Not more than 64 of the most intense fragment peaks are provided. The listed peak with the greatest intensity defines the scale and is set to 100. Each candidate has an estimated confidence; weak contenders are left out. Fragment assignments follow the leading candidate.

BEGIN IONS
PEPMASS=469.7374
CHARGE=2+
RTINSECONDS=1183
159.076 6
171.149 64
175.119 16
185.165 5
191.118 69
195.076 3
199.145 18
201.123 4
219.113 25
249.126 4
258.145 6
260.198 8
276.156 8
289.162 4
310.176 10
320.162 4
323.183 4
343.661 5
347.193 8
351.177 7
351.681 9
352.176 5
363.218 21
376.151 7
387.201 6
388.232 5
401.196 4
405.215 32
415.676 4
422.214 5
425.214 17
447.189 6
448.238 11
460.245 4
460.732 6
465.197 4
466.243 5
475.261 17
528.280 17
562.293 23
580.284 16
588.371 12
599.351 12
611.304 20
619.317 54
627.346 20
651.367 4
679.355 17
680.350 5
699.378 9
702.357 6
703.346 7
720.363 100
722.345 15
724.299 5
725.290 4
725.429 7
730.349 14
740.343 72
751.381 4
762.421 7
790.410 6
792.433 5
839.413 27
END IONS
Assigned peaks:
- y1+, 175.12
- a2+, 191.12
- b2+, 219.11
- y2+, 289.16
- b3+, 320.16
- y7-H2O++, 351.68
- y7-NH3++, 352.18
- y3+, 388.23
- y8-H2O++, 425.21
- precursor-H2O++, 460.73
- y4+, 475.26
- y5+, 562.29
- y6+, 619.32
- y7-H2O+, 702.36
- y7-NH3+, 703.35
- y7+, 720.36
ID: AFTGSSVNR
P(correct): 99%
Formula: C39H63N13O14; Calculated monoisotopic mass: 937.4617 Da; Precursor error: -1.6 ppm; Backbone bonds with an ion: 7 of 8; Termini: one end was not made by the enzyme; Order taken from the database: A1-F2

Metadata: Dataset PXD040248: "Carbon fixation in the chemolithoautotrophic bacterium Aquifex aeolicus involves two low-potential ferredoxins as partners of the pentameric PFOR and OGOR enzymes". The sample under study is from Aquifex aeolicus. Experimental condition: strain: VF5; material: cells; medium: SME mineral medium with thiosulfate under H2/CO2; time: late exponential phase; extract: total protein extract (5% SDS), S-Trap digestion. Digestion enzyme: trypsin. Data were collected with HCD fragmentation on Q Exactive.